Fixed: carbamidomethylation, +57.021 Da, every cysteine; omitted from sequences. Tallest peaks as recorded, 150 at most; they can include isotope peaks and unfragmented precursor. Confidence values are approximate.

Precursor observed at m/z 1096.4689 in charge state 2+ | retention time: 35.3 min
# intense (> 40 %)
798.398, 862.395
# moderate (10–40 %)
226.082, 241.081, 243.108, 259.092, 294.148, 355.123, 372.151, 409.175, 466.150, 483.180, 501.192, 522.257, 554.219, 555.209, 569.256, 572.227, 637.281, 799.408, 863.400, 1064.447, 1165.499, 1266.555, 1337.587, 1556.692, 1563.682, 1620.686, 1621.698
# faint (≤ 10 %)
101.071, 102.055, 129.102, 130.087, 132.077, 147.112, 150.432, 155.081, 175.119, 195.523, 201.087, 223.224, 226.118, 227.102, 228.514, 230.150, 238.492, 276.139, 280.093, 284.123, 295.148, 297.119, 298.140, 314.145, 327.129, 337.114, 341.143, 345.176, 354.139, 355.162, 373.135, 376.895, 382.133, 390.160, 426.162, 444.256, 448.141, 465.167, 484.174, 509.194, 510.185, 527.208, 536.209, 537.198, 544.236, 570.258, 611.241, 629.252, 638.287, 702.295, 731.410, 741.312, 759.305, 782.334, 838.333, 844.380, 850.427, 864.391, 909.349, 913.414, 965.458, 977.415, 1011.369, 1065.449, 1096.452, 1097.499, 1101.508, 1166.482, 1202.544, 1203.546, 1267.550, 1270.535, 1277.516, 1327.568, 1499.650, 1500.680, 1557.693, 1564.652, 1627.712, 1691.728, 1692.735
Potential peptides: {"EENQAGPEATTSDPQDLDM[Oxidation]K": "high, 99%"}
PTMs: oxidation on M19; Calculated monoisotopic mass: 2190.9223 Da; Backbone bonds with an ion: 16 of 19; From protein: Paralemmin-1 (PALM, O75781); Protein positions: 358-377; Observed mass: 2190.923 Da
Ion assignments: y1 = 147.112; y2 = 294.148; y3 = 409.175; y4 = 522.257; y5 = 637.281; y7 = 862.395; y8 = 977.415; y9 = 1064.447; y10 = 1165.499; y11 = 1266.555; y12 = 1337.587; y14 = 1563.682; y14(2+) = 782.334; y15 = 1620.686; y16 = 1691.728; b2 = 259.092; b3 = 373.135; b4 = 501.192; b5 = 572.227; b6 = 629.252; y1-H2O = 129.102; y1-NH3 = 130.087; y2-CH4SO = 230.150; y2-H2O = 276.139; y3-CH4SO = 345.176; y7-CH4SO = 798.398; y7-H2O = 844.380; y10-CH4SO = 1101.508; y11-CH4SO = 1202.544; y15-CH4SO = 1556.692; b2-H2O = 241.081; b3-H2O = 355.123; b4-H2O = 483.180; b4-NH3 = 484.174; b5-H2O = 554.219; b5-NH3 = 555.209; b6-H2O = 611.241; b8-NH3 = 838.333; b9-NH3 = 909.349; a1 = 102.055; a5 = 544.236; internal-GP = 155.081; internal-EA = 201.087; internal-PQ = 226.118; internal-PE = 227.102; internal-NQ = 243.108; internal-GPE = 284.123; internal-PEA = 298.140; internal-NQA = 314.145; internal-DPQ = 341.143; internal-ENQ-H2O = 354.139; internal-AGPE = 355.162; internal-ENQ = 372.151; internal-PQDLD = 569.256; imm. Q = 101.071; internal-PQDLD iso1 = 570.258; y5 iso1 = 638.287; y7-CH4SO iso1 = 799.408; y7 iso1 = 863.400; y9 iso1 = 1065.449; y11-CH4SO iso1 = 1203.546; y11 iso1 = 1267.550; y15-CH4SO iso1 = 1557.693; y15 iso1 = 1621.698; y16 iso1 = 1692.735

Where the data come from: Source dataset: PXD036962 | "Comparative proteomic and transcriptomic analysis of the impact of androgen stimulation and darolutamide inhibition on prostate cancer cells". The origin of the sample is Homo sapiens. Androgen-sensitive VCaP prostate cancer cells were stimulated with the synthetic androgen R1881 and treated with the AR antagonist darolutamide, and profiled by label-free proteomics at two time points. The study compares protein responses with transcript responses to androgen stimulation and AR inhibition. Sample conditions: strain: VCaP; material: prostate cancer cell line. Peptides were produced with trypsin as the protease. Spectra from Q Exactive Plus, fragmentation method HCD.